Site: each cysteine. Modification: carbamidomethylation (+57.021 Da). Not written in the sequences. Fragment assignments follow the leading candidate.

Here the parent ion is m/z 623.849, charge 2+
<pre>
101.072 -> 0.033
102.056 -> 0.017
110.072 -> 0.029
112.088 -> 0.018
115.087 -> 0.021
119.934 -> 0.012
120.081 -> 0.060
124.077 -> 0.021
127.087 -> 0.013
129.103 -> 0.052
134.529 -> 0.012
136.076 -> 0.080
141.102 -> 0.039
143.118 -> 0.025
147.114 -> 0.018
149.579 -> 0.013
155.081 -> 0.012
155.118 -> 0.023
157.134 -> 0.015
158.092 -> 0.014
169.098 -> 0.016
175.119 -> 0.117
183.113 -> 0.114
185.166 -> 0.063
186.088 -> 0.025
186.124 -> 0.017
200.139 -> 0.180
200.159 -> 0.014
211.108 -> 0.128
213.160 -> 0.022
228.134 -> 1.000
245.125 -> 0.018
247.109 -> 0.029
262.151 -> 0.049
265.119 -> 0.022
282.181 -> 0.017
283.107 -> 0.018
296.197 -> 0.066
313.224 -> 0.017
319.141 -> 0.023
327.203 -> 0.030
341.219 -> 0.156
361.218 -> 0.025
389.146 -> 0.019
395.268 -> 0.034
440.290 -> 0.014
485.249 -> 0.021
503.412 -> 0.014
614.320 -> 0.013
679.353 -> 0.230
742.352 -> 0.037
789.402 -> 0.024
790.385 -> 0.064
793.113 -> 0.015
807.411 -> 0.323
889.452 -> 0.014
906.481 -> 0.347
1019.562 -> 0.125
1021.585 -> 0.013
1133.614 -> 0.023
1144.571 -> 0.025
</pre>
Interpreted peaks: 228.134 b2, 906.481 y8, 807.411 y7, 679.353 y6, 200.139 a2, 341.219 b3, 211.108 b2-NH3, 1019.562 y9, 175.119 y1, 790.385 y7-NH3, 185.166 internal IV-CO, 120.081 imm F, 262.151 y2, 101.072 imm Q, 327.203 internal NIV, 361.218 y3, 186.088 internal QG, 789.402 y7-H2O, 1133.614 y10, 319.141 internal GNF, 213.160 internal IV, 245.125 y2-NH3, 112.088 imm R-NH3, 313.224 a3, 158.092 y1-NH3, 440.290 b4, 889.452 y8-NH3
Best match: INIVQGNFVSR, 0.99
Modifications: none; Formula: C55H91N17O16; Monoisotopic mass: 1245.6830 Da; Share of listed intensity explained: 78%; Source protein: Outer membrane protein assembly factor BamE (bamE, Q0K704); Residues: 46-56; Organism: Cupriavidus necator

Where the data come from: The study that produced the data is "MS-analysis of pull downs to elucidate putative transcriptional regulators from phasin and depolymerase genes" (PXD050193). Sample: Cupriavidus necator H16. Sample details: strain: Re2058/pCB113 (derived from H16); material: promoter pull-down eluate from crude protein extract; medium: mineral salts medium with canola oil and urea; treatment: promoter DNA pull-down. The digestion used trypsin. Tandem mass spectra were obtained on Q Exactive HF. Processing: isotope clusters collapsed and converted to charge 1; other peaks left as measured.